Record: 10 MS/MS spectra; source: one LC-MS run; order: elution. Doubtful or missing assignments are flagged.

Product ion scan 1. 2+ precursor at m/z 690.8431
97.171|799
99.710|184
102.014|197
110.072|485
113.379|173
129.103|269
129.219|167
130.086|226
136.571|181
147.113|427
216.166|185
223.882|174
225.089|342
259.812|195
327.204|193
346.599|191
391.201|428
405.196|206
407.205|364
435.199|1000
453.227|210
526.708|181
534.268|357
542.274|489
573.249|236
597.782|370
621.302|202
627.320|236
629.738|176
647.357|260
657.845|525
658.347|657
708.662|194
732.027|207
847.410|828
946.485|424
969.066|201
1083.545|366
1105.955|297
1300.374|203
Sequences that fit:
  [Delta:H(2)C(2)]-AAEHVSAVNAEEK (75%)
Neutral mass: 1379.672 Da
Fragment assignments: y1 = 147.11; y3 = 405.20; y8 = 847.41; y9 = 946.49; y10 = 1083.55; y10++ = 542.27; b4 = 435.20; b5 = 534.27; b6 = 621.30; b9++ = 453.23; y1-H2O = 129.10; y1-NH3 = 130.09; y5-NH3 = 573.25; a4 = 407.21; imm H = 110.07

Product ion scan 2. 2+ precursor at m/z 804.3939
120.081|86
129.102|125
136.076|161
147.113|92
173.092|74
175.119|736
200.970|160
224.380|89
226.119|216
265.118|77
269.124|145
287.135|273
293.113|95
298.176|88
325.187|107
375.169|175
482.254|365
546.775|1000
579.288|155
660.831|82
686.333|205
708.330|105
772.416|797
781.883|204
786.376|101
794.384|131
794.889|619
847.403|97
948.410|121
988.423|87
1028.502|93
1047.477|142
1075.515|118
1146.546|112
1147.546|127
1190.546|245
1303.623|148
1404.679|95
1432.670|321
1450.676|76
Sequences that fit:
  ATNLDEVREFQER at M+1 (99%)
PTMs: none | Explained intensity: 58% | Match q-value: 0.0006 | Neutral mass: 1606.773 Da (M+1 peak)
Fragment assignments: y1 = 175.12; y4 = 579.29; y5 = 708.33; y7++ = 482.25; y8++ = 546.78; y10++ = 660.83; b2 = 173.09; b3 = 287.14; b9 = 1028.50; b11 = 1303.62; b12 = 1432.67; y6-NH3 = 847.40; y8-NH3 = 1075.52; y9-NH3 = 1190.55; b3-H2O = 269.12; a12 = 1404.68; p-H2O++ = 794.89; imm F = 120.08

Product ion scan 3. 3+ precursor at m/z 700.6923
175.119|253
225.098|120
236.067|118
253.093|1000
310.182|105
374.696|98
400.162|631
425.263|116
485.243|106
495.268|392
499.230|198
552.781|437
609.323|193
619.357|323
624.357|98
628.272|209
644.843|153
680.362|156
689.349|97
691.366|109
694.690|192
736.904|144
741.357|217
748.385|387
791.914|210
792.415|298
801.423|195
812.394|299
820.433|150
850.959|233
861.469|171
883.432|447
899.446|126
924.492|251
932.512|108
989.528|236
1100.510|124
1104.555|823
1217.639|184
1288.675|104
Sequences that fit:
  DHFVELAAIN[Deamidated]GALGHEHIR (99%)
PTMs: deamidation on N10 | Precursor error: +0.1 ppm | Explained intensity: 85% | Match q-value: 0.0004 | Neutral mass: 2099.055 Da
Fragment assignments: y1 = 175.12; y3 = 425.26; y5 = 691.37; y6 = 748.39; y6++ = 374.70; y7 = 861.47; y8 = 932.51; y9 = 989.53; y9++ = 495.27; y10 = 1104.56; y10++ = 552.78; y11 = 1217.64; y11++ = 609.32; y12 = 1288.68; y12++ = 644.84; y13++ = 680.36; y14++ = 736.90; y15++ = 801.42; y16++ = 850.96; y17++ = 924.49; b2 = 253.09; b3 = 400.16; b4 = 499.23; b5 = 628.27; b6 = 741.36; b7 = 812.39; b8 = 883.43; y15-H2O++ = 792.42; a2 = 225.10; p-H2O+++ = 694.69

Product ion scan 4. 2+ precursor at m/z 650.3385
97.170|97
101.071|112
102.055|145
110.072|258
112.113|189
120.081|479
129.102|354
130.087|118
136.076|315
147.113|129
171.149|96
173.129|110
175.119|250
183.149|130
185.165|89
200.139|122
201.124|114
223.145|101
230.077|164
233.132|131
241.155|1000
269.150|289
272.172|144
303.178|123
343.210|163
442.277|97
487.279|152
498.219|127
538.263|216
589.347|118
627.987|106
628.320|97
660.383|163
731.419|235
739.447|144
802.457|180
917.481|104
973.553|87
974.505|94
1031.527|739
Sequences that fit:
  [Delta:H(2)C(2)]-ELGGDAAAFVAPR (85%)
PTMs: an acetaldehyde adduct on the N-terminus | Precursor error: +0.4 ppm | Explained intensity: 57% | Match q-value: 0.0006 | Neutral mass: 1298.662 Da
Fragment assignments: y1 = 175.12; y2 = 272.17; y3 = 343.21; y4 = 442.28; y5 = 589.35; y6 = 660.38; y7 = 731.42; y8 = 802.46; y9 = 917.48; y10 = 974.51; y11 = 1031.53; b2 = 269.15; b5 = 498.22; a2 = 241.16; GGD internal = 230.08; imm E = 102.06; imm F = 120.08

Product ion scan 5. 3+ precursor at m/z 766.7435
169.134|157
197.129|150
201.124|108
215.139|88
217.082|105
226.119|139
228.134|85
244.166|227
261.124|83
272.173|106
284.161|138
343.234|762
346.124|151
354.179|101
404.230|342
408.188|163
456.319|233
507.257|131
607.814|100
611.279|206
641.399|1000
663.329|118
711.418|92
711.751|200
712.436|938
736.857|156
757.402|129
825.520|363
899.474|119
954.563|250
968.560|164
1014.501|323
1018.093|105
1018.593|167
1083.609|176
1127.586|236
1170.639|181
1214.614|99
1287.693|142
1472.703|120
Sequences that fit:
  KFQPQQAADLSEELAGQLPVK at M+1 (99%)
PTMs: none | Explained intensity: 78% | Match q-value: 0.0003 | Neutral mass: 2297.209 Da (M+1 peak)
Fragment assignments: y3 = 343.23; y4 = 456.32; y6 = 641.40; y7 = 712.44; y8 = 825.52; y9 = 954.56; y10 = 1083.61; y11 = 1170.64; b3 = 404.23; b6 = 757.40; b8 = 899.47; b9 = 1014.50; b10 = 1127.59; b11 = 1214.61; b11++ = 607.81; b13 = 1472.70; b13++ = 736.86; b12-H2O++ = 663.33; PV-CO internal = 169.13; PV internal = 197.13; LS internal = 201.12; SE internal = 217.08; QP internal = 226.12; SEE internal = 346.12; QPQ internal = 354.18; PQQAAD internal = 611.28

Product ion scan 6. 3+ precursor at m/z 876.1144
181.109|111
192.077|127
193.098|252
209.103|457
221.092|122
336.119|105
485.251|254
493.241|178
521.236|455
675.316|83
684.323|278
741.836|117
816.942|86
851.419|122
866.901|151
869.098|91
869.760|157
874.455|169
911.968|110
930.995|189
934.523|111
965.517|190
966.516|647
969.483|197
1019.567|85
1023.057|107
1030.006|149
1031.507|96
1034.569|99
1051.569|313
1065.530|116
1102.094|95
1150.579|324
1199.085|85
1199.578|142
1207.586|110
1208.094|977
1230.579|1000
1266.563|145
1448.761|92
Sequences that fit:
  GYDSTGIAIDALNSGEAQSIM[Oxidation]LVKR at M+1 (90%)
PTMs: oxidation on M21 | Explained intensity: 27% | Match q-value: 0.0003 | Neutral mass: 2625.321 Da (M+1 peak)
Fragment assignments: y13 = 1448.76; y15++ = 816.94; y16++ = 874.46; y17++ = 931.00; y18++ = 966.52; y19++ = 1023.06; y20++ = 1051.57; y21++ = 1102.09; b2 = 221.09; b3 = 336.12; y18-CH4SO++ = 934.52; y20-CH4SO++ = 1019.57; a2 = 193.10

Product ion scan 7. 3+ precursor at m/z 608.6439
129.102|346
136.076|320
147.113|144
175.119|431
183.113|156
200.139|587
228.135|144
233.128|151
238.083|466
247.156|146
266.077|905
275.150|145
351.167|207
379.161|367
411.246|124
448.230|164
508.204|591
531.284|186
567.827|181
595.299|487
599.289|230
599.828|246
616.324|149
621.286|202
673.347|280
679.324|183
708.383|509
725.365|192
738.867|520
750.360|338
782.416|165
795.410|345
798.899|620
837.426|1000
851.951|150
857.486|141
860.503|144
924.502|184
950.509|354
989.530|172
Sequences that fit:
  NLFEW[Dioxidation]LTEDKIVER (40%)
Neutral mass: 1822.910 Da
Fragment assignments: y1 = 175.12; y8 = 989.53; y11++ = 725.37; y12++ = 798.90; b2 = 228.14; a2 = 200.14

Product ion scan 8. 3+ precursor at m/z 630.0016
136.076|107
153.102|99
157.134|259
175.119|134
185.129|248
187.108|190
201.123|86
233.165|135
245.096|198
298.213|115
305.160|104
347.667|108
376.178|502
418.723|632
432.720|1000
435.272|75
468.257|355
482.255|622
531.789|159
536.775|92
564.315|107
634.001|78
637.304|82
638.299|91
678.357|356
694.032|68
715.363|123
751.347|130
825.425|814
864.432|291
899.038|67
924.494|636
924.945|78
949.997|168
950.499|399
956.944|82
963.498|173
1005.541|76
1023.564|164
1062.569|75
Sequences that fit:
  DDRIHGGLVVFNELFR at M+1 (99%)
PTMs: none | Explained intensity: 60% | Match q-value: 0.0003 | Neutral mass: 1886.983 Da (M+1 peak)
Fragment assignments: y1 = 175.12; y3 = 435.27; y4 = 564.32; y5 = 678.36; y6 = 825.43; y7 = 924.49; y8 = 1023.56; b5 = 637.30; b6++ = 347.67; b7 = 751.35; b7++ = 376.18; b8 = 864.43; b8++ = 432.72; b9 = 963.50; b9++ = 482.26; b10 = 1062.57; b10++ = 531.79; y2-NH3 = 305.16

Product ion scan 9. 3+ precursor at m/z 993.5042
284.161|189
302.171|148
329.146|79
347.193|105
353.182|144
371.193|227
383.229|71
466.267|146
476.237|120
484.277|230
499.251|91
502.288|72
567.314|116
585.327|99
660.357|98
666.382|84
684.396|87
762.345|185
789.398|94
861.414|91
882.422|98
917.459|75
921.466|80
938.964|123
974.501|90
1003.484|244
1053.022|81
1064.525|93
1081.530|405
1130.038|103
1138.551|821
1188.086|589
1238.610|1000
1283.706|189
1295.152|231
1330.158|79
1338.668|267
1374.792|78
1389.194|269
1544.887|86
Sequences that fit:
  SLTSLTVNGVEINRDQWFQEAIEAEK at M+1 (99%)
PTMs: none | Explained intensity: 81% | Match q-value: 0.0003 | Neutral mass: 2977.491 Da (M+1 peak)
Fragment assignments: y3 = 347.19; y4 = 476.24; y6 = 660.36; y7 = 789.40; y8 = 917.46; y9 = 1064.53; y14++ = 882.42; y15++ = 938.96; y16++ = 1003.48; y17++ = 1053.02; y18++ = 1081.53; y19++ = 1138.55; y20++ = 1188.09; y21++ = 1238.61; y22++ = 1295.15; y23++ = 1338.67; y24++ = 1389.19; b3 = 302.17; b5 = 502.29; y19-NH3++ = 1130.04; y23-NH3++ = 1330.16; b3-H2O = 284.16; b4-H2O = 371.19; b5-H2O = 484.28; b6-H2O = 585.33; b7-H2O = 684.40; QEA internal = 329.15

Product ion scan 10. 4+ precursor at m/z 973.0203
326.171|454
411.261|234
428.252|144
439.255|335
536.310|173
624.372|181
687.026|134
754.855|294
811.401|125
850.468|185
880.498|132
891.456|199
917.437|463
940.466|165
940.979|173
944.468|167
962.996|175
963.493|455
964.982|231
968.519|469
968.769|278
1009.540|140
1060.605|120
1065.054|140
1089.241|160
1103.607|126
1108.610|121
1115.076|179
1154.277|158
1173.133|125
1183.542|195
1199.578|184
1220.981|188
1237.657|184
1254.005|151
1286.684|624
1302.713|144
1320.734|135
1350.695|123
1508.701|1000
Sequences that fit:
  KVAEPVPEPLKEETLVEEVVEEKPIVEVSVVDDSK at M+1 (90%)
PTMs: none | Explained intensity: 45% | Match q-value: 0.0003 | Neutral mass: 3888.052 Da (M+1 peak)
Fragment assignments: y12 = 1286.68; y19++ = 1065.05; y24++ = 1350.70; y31+++ = 1154.28; y33+++ = 1220.98; y34+++ = 1254.01; b4 = 428.25; b6 = 624.37; b8 = 850.47; b10 = 1060.61; b16++ = 880.50; b18++ = 1009.54; b20++ = 1108.61; b21++ = 1173.13; b22++ = 1237.66; p-NH3++++ = 968.52; EPV internal = 326.17; PIVE internal = 439.26; p-NH3++++ M+1 = 968.77

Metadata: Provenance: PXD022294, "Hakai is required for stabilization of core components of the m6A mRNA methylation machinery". The analysed material came from Drosophila melanogaster. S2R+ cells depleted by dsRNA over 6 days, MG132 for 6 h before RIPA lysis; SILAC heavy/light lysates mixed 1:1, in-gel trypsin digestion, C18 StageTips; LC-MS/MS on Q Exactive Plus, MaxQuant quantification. The sample: strain: S2R+; material: cells; genotype: control knockdown (lacZ dsRNA). Digestion: trypsin. Mass spectrometer: Q Exactive Plus. Fragmentation method: HCD.